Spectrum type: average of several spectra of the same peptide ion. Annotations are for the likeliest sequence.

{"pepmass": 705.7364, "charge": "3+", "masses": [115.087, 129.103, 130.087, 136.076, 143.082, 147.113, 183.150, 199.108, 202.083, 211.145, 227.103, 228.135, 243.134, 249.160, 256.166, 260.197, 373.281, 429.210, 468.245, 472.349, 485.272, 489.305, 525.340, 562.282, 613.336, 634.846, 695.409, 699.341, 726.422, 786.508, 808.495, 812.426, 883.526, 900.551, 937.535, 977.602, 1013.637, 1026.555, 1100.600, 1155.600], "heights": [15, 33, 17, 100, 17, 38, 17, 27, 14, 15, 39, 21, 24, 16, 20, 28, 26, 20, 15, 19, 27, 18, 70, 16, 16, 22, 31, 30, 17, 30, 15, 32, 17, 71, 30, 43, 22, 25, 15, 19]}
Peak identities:
- 147.113: y1
- 260.197: y2
- 373.281: y3
- 472.349: y4
- 228.135: b2
- 485.272: b4
- 695.409: b6
- 808.495: b7
- 937.535: b8
- 1100.600: b9
- 129.103: y1-H2O
- 130.087: y1-NH3
- 468.245: b4-NH3
- 183.150: internal PI-CO
- 199.108: internal EP-CO
- 211.145: internal PI
- 227.103: internal EP
- 243.134: internal IE
- 136.076: imm Y
Call: LNKEPIIEYLN(deam)SN(deam)IVLLK (high, 99%)
Modifications: deamidation on N11 and deamidation on N13
Elemental formula: C98H163N21O30
Theoretical neutral mass: 2114.1875 Da
Intensity explained: 49%
Taxon: Escherichia coli

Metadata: Sampled organism(s): Escherichia coli. How were the ions fragmented? By HCD.